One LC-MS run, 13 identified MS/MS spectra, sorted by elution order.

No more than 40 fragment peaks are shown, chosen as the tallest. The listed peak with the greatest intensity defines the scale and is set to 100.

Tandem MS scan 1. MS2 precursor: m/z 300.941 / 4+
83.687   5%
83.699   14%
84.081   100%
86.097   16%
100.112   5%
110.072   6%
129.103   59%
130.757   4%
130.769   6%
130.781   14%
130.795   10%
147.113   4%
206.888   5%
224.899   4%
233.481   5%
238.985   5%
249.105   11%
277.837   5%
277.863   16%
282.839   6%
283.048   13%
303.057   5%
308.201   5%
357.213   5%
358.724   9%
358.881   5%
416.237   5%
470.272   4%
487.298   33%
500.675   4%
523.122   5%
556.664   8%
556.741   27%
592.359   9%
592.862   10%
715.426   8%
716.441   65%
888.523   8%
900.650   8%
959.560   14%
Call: KLKDTKSRPK, 99%
Mods: none
Chemical formula: C52H97N17O15
Calculated mass: 1199.7350 Da
Fragment ions: 147.113 (y1), 487.298 (y4), 308.201 (y5++), 716.441 (y6), 358.724 (y6++), 416.237 (y7++), 959.560 (y8), 129.103 (y1-H2O), 470.272 (y4-NH3), 357.213 (LKD internal), 84.081 (Imm-K-NH3), 86.097 (Imm-L/I)

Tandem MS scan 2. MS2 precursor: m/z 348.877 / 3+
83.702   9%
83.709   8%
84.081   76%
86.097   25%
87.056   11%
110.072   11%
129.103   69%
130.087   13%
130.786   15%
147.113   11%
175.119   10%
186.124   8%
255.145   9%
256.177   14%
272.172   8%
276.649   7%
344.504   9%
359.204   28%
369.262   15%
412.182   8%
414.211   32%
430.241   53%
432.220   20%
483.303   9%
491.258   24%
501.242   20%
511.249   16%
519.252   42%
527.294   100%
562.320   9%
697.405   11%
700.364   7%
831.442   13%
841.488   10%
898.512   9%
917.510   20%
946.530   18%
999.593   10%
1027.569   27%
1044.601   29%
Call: RVLNSAKEK, 90%
Mods: none
Chemical formula: C44H81N15O14
Calculated mass: 1043.6087 Da
Fragment ions: 147.113 (y1), 562.320 (y5), 256.177 (b2), 369.262 (b3), 483.303 (b4), 898.512 (b8), 129.103 (y1-H2O), 130.087 (y1-NH3), 84.081 (Imm-K-NH3), 86.097 (Imm-L/I), 87.056 (Imm-N)

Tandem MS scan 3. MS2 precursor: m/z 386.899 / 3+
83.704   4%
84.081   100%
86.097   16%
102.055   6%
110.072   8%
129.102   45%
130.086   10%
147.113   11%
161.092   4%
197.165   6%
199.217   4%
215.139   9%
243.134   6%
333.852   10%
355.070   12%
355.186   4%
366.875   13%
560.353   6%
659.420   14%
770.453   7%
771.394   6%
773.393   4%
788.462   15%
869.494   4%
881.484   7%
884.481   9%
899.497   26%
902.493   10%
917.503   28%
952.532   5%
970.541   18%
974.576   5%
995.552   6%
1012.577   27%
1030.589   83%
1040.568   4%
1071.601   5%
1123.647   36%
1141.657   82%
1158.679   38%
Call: KLEEVERKK, 99%
Mods: none
Chemical formula: C50H91N15O16
Calculated mass: 1157.6768 Da
Fragment ions: 147.113 (y1), 560.353 (y4), 659.420 (y5), 788.462 (y6), 917.503 (y7), 1030.589 (y8), 884.481 (b7), 1012.577 (b8), 129.102 (y1-H2O), 130.086 (y1-NH3), 770.453 (y6-H2O), 899.497 (y7-H2O), 995.552 (b8-NH3), 1158.679 (prec), 84.081 (Imm-K-NH3), 86.097 (Imm-L/I), 102.055 (Imm-E)

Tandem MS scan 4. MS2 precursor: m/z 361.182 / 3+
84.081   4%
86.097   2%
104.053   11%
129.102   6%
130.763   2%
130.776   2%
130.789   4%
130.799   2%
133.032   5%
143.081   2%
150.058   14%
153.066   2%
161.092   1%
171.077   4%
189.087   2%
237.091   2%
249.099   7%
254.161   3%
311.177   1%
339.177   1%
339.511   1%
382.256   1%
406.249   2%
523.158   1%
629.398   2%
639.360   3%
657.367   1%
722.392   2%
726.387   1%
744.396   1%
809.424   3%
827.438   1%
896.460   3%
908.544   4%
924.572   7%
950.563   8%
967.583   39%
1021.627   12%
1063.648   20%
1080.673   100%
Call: RPKSTSTSSM, 90%
Mods: none
Chemical formula: C42H76N14O17S
Calculated mass: 1080.5234 Da
Fragment ions: 150.058 (y1), 237.091 (y2), 254.161 (b2), 382.256 (b3), 657.367 (b6), 639.360 (b6-H2O), 827.438 (b8-H2O), 84.081 (Imm-K-NH3), 104.053 (Imm-M)

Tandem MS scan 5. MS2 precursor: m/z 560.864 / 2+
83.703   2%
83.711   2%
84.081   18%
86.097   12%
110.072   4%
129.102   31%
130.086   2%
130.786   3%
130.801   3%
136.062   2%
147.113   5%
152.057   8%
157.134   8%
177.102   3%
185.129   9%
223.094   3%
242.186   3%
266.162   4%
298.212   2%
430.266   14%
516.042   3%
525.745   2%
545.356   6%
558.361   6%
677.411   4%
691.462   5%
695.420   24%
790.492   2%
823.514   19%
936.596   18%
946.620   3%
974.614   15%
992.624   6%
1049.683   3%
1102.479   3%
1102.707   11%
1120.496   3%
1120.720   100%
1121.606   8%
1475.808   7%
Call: ALIKHKPSVK, 99%
Mods: none
Chemical formula: C52H93N15O12
Calculated mass: 1119.7128 Da
Fragment ions: 147.113 (y1), 430.266 (y4), 558.361 (y5), 695.420 (y6), 823.514 (y7), 936.596 (y8), 1049.683 (y9), 185.129 (b2), 298.212 (b3), 691.462 (b6), 974.614 (b9), 129.102 (y1-H2O), 130.086 (y1-NH3), 677.411 (y6-H2O), 545.356 (b5-H2O), 157.134 (a2), 946.620 (a9), 1120.720 (prec), 242.186 (IK internal), 266.162 (KH internal), 84.081 (Imm-K-NH3), 86.097 (Imm-L/I), 110.072 (Imm-H)

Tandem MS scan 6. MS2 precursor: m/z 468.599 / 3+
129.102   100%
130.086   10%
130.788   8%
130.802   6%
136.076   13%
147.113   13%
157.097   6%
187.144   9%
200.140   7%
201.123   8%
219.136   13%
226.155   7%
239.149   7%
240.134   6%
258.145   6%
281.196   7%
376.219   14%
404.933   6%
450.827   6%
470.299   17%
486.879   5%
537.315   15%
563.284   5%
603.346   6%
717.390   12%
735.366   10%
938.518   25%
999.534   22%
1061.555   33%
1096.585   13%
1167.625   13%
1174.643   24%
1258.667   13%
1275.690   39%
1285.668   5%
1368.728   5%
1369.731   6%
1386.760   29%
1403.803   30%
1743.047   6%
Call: KTLSEKNNITQK, 99%
Mods: none
Chemical formula: C59H106N18O21
Calculated mass: 1402.7780 Da
Fragment ions: 147.113 (y1), 376.219 (y3), 603.346 (y5), 717.390 (y6), 1061.555 (y9), 1174.643 (y10), 1275.690 (y11), 129.102 (y1-H2O), 130.086 (y1-NH3), 258.145 (y2-NH3), 1258.667 (y11-NH3)

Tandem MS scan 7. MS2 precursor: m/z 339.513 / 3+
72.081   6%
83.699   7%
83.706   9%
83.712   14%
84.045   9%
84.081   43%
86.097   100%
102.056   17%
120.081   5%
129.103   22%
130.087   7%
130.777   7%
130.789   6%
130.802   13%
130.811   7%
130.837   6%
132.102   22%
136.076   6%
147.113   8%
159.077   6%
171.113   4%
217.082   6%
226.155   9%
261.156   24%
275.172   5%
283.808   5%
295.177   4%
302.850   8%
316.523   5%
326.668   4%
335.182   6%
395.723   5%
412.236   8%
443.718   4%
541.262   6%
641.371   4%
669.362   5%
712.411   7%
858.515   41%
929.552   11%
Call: KPKEADESL, 90%
Mods: none
Chemical formula: C43H73N11O17
Calculated mass: 1015.5186 Da
Fragment ions: 132.102 (y1), 226.155 (b2), 669.362 (b6), 335.182 (b6++), 326.668 (b6-NH3++), 541.262 (PKEAD internal), 84.045 (Imm-E-H2O), 84.081 (Imm-K-NH3), 86.097 (Imm-L/I), 102.056 (Imm-E)

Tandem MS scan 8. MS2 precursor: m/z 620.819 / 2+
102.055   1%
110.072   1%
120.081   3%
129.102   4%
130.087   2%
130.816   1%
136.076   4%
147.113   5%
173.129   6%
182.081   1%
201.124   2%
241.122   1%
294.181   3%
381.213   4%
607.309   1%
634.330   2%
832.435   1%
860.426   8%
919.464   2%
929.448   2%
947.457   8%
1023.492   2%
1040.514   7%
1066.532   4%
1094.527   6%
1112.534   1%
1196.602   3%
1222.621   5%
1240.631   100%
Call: TVYRNPESFK, 99%
Mods: none
Chemical formula: C56H85N15O17
Calculated mass: 1239.6248 Da
Fragment ions: 147.113 (y1), 294.181 (y2), 381.213 (y3), 607.309 (y5), 1040.514 (y8), 201.124 (b2), 634.330 (b5), 860.426 (b7), 947.457 (b8), 1094.527 (b9), 129.102 (y1-H2O), 130.087 (y1-NH3), 1023.492 (y8-NH3), 929.448 (b8-H2O), 173.129 (a2), 832.435 (a7), 919.464 (a8), 1066.532 (a9), 1240.631 (prec), 102.055 (Imm-E), 120.081 (Imm-F), 136.076 (Imm-Y)

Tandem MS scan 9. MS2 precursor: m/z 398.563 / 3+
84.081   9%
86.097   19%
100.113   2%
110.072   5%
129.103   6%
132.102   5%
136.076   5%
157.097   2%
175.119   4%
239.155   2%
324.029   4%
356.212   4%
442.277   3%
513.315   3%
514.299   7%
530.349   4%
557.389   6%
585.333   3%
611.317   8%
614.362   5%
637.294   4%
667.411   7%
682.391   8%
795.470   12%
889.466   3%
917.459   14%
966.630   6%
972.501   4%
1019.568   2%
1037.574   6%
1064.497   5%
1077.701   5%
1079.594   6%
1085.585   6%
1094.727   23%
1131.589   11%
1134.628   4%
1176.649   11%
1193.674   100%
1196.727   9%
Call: RTYSELLRR, 90%
Mods: none
Chemical formula: C51H88N18O15
Calculated mass: 1192.6677 Da
Fragment ions: 175.119 (y1), 557.389 (y4), 1037.574 (y8), 637.294 (b5), 1019.568 (b8), 1193.674 (prec), 86.097 (Imm-L/I), 136.076 (Imm-Y)

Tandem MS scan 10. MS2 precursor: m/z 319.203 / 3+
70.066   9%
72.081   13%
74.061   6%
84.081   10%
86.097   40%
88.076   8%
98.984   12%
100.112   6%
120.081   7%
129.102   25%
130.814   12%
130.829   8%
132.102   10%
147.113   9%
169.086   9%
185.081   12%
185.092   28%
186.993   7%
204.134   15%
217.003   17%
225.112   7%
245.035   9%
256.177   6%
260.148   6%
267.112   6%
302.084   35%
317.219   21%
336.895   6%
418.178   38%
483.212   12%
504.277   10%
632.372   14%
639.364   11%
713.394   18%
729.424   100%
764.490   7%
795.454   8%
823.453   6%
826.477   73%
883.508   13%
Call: KLPNSVLGK, 85%
Mods: none
Chemical formula: C43H78N12O12
Calculated mass: 954.5862 Da
Fragment ions: 147.113 (y1), 74.061 (y1++), 204.134 (y2), 317.219 (y3), 129.102 (y1-H2O), 70.066 (Imm-P), 72.081 (Imm-V), 84.081 (Imm-K-NH3), 86.097 (Imm-L/I)

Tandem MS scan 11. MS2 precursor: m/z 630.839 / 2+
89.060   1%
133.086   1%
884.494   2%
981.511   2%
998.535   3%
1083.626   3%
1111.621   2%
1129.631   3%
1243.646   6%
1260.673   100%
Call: RVREITENLM, 90%
Mods: none
Chemical formula: C52H93N17O17S
Calculated mass: 1259.6656 Da
Fragment ions: 884.494 (b7), 998.535 (b8), 1111.621 (b9), 981.511 (b8-NH3), 1083.626 (a9), 1260.673 (prec)

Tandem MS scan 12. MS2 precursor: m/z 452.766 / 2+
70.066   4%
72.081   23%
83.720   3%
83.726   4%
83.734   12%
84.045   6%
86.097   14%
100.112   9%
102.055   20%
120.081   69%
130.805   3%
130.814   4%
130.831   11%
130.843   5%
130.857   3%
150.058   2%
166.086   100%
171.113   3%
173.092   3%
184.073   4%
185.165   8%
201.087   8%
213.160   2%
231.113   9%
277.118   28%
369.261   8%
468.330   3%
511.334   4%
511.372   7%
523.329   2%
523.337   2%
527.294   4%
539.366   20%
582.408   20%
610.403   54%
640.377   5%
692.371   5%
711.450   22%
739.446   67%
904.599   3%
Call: VLRVAAEF, 99%
Mods: none
Chemical formula: C42H69N11O11
Calculated mass: 903.5178 Da
Fragment ions: 166.086 (y1), 692.371 (y6), 213.160 (b2), 369.261 (b3), 468.330 (b4), 539.366 (b5), 610.403 (b6), 739.446 (b7), 277.118 (y2-H2O), 185.165 (a2), 511.372 (a5), 582.408 (a6), 711.450 (a7), 171.113 (VA internal), 173.092 (AE-CO internal), 201.087 (AE internal), 72.081 (Imm-V), 84.045 (Imm-E-H2O), 86.097 (Imm-L/I), 102.055 (Imm-E), 120.081 (Imm-F)

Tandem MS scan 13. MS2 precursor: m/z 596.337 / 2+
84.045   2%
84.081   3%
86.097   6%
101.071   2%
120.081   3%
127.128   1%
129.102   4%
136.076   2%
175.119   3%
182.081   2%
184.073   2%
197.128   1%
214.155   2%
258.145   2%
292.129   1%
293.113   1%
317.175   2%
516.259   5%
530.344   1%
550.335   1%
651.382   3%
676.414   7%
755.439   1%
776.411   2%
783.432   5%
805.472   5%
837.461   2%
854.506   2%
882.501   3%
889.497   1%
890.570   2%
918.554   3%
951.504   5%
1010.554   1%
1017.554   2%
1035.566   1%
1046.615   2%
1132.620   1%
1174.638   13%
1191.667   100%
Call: RLMDFLLQR, 90%
Mods: none
Chemical formula: C53H90N16O13S
Calculated mass: 1190.6594 Da
Fragment ions: 175.119 (y1), 676.414 (y5), 1035.566 (y8), 516.259 (b4), 776.411 (b6), 889.497 (b7), 1017.554 (b8), 1191.667 (prec), 84.045 (Imm-Q-NH3), 86.097 (Imm-L/I), 101.071 (Imm-Q), 120.081 (Imm-F)

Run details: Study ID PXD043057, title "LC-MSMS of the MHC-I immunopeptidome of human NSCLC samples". The sample originates from Homo sapiens. The sample: material: lung tumor tissue; clinical group: non-small cell lung carcinoma; extract: MHC class I immunoprecipitation (W6/32), eluted peptides. The experiment did not involve protease digestion of the sample. Instrument | orbitrap.